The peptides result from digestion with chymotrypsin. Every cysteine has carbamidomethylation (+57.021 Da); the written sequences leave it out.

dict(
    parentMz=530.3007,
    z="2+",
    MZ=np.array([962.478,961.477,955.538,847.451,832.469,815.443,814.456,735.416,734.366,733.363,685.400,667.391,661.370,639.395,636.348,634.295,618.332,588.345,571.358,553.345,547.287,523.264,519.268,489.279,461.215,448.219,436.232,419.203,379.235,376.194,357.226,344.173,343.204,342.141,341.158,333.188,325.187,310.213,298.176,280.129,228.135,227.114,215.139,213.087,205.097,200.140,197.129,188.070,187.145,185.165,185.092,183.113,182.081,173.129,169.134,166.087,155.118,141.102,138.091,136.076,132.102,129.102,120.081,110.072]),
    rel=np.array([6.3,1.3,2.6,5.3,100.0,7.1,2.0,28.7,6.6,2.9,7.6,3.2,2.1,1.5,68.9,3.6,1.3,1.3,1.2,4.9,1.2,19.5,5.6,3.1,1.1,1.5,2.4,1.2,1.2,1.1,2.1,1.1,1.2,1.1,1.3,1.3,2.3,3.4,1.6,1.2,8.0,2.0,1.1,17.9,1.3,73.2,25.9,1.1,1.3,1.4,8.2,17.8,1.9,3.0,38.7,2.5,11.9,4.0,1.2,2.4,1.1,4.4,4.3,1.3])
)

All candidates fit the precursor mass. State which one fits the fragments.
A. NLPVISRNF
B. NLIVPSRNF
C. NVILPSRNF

Choice A, NLPVISRNF. Ion types: b and y; matched: 9 for A, 6 for B and 4 for C.

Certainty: 0.99
Ion assignments:
120.081 imm. F
166.087 y1
169.134 PV-CO internal
197.129 PV internal
200.140 a2
228.135 b2
280.129 y2
310.213 LPV internal
325.187 b3
357.226 ISR internal
419.203 y3-NH3
436.232 y3
523.264 y4
553.345 PVISR internal
618.332 y5-H2O
636.348 y5
667.391 PVISRN internal
735.416 y6
814.456 y7-H2O
815.443 y7-NH3
832.469 y7